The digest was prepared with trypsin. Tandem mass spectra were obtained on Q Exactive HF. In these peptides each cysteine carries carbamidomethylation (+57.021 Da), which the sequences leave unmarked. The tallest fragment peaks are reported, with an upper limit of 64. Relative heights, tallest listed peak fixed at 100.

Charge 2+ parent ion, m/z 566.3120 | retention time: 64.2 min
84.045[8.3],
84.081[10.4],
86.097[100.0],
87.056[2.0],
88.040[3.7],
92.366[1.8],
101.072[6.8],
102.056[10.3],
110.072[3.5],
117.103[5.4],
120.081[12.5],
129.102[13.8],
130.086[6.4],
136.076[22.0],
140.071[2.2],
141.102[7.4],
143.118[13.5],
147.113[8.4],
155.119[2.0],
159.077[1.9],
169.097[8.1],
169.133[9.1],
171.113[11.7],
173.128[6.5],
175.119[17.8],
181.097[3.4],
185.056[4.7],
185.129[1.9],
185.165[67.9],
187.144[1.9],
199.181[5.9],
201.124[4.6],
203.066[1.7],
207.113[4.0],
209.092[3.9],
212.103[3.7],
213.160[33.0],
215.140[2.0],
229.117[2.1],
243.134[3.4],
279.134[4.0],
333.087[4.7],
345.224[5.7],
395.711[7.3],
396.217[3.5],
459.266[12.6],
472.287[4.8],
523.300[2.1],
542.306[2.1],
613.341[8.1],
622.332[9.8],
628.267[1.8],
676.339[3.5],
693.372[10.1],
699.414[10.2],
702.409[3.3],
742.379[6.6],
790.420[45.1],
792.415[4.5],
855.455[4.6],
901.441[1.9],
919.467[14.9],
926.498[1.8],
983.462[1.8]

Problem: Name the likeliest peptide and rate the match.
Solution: LVEPAYNAVR
Confidence in the match: confident

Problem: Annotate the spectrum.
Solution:
- y1, 175.119
- y3, 345.224
- y4, 459.266
- y5, 622.332
- y6, 693.372
- y7, 790.420
- y7++, 395.711
- y8, 919.467
- b2, 213.160
- y6-NH3, 676.339
- a2, 185.165
- internal PA-CO, 141.102
- internal AV-CO, 143.118
- internal PA, 169.097
- internal AV, 171.113
- internal VE-CO, 201.124
- internal VE, 229.117
- imm E-H2O, 84.045
- imm L/I, 86.097
- imm N, 87.056
- imm E, 102.056
- imm Y, 136.076

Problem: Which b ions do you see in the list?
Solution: b2.